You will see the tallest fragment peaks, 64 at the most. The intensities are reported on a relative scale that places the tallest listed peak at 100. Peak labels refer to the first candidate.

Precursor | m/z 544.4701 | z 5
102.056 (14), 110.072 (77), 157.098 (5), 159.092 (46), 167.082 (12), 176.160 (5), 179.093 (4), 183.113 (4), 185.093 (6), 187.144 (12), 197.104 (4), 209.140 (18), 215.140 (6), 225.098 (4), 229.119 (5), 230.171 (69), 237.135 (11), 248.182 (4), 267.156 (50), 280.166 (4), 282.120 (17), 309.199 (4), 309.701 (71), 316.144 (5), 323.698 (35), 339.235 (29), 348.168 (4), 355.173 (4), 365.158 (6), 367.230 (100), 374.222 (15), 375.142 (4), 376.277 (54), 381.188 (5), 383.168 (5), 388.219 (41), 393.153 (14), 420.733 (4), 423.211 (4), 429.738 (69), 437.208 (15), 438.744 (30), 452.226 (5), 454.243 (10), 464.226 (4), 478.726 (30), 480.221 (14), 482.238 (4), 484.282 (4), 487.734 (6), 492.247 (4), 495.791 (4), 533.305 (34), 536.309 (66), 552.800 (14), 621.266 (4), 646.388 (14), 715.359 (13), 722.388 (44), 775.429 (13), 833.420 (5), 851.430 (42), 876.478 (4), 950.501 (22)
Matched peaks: immonium E 102.06, immonium H 110.07, internal SP-CO 157.10, immonium W 159.09, internal SP-H2O 167.08, internal SP 185.09, internal TL-CO 187.14, internal SH-CO 197.10, internal HV-CO 209.14, internal TL 215.14, internal SH 225.10, internal LD 229.12, whole tag 230.17, internal HV 237.14, b3-H3PO4^2 267.16, internal GSH 282.12, b3^2 316.14, b4-H3PO4^2 323.70, a1 339.24, b1 367.23, y1 376.28, internal GSHV 381.19, internal TGSH 383.17, b5-H3PO4^2 388.22, b5^2 437.21, b6-H3PO4^2 438.74, b6-H2O^2 478.73, internal PTGSH 480.22, b6^2 487.73, b3-H3PO4 533.31, y2 536.31, b8-H3PO4^2 552.80, b4-H3PO4 646.39, y10^2 715.36, y3 722.39, b5-H3PO4 775.43, y4-H2O 833.42, y4 851.43, b6-H3PO4 876.48, y5 950.50
Sequences that fit: {"[TMT6plex]-HPS[Phospho]IETLDSPTGSHVEWC[Carbamidomethyl]K[TMT6plex]": "confident, 99%"}
Modified residues: a TMT 6/10/11-plex tag on the N-terminus, phosphorylation on S3, carbamidomethylation on C18 and a TMT 6/10/11-plex tag on K19 | Formula: C110[13C]8H183N28[15N]2O39PS | Explained intensity: 79% | Bond coverage: 10 of 18 | Protein's organism: Mus musculus | Order taken from the database: P2-S3, I4-E5, L7-S9, P10-H14

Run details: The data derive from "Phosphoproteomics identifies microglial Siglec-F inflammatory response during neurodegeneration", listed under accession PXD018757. Sample species: Mus musculus. Experimental condition: method: TMT labelled, phosphopeptide enrichment, LC-MS/MS. Digest: trypsin. Ion dissociation was performed by HCD.